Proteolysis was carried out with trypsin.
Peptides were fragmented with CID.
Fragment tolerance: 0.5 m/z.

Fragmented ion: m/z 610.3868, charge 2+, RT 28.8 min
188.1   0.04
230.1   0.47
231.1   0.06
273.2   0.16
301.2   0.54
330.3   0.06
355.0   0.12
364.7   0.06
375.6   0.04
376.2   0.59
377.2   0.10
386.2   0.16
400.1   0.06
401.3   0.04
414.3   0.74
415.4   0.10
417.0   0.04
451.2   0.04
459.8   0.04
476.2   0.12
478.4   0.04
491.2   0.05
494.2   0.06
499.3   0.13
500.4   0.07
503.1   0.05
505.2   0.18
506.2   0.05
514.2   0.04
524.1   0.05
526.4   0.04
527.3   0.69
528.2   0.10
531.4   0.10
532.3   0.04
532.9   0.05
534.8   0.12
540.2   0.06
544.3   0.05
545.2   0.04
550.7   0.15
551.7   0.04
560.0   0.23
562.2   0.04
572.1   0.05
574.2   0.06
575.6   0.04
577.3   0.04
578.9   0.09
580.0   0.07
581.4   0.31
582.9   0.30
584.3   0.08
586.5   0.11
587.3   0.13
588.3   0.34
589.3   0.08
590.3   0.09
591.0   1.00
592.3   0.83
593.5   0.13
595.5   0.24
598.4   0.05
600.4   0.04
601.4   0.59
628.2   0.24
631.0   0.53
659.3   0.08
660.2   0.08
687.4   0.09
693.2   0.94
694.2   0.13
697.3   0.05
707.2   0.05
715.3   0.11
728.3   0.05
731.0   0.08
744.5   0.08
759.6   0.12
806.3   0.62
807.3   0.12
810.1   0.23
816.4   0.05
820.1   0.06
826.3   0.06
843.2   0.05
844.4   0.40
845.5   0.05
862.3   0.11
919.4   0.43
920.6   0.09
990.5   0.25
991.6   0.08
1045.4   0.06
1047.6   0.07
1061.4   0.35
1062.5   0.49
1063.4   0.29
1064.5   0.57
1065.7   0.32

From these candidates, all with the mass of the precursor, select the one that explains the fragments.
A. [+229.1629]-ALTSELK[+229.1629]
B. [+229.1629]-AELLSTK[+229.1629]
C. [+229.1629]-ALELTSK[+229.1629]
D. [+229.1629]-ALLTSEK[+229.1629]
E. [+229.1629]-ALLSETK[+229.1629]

It's D: [+229.1629]-ALLTSEK[+229.1629]. The counts of b and y ions that match are 7 for A, 4 for B, 6 for C, 12 for D and 8 for E.

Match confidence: near certain, 99%
Marked peaks: 273.2 is a(1); 301.2 is b(1); 376.2 is y(1); 377.2 is y(1)+i; 386.2 is a(2); 414.3 is b(2); 415.4 is b(2)+i; 499.3 is a(3); 505.2 is y(2); 506.2 is y(2)+i; 527.3 is b(3); 528.2 is b(3)+i; 574.2 is y(3)-H2O; 592.3 is y(3); 601.4 is precursor-H2O^2; 628.2 is b(4); 687.4 is a(5); 693.2 is y(4); 694.2 is y(4)+i; 697.3 is b(5)-H2O; 715.3 is b(5); 806.3 is y(5); 807.3 is y(5)+i; 816.4 is a(6); 826.3 is b(6)-H2O; 844.4 is b(6); 845.5 is b(6)+i; 919.4 is y(6); 920.6 is y(6)+i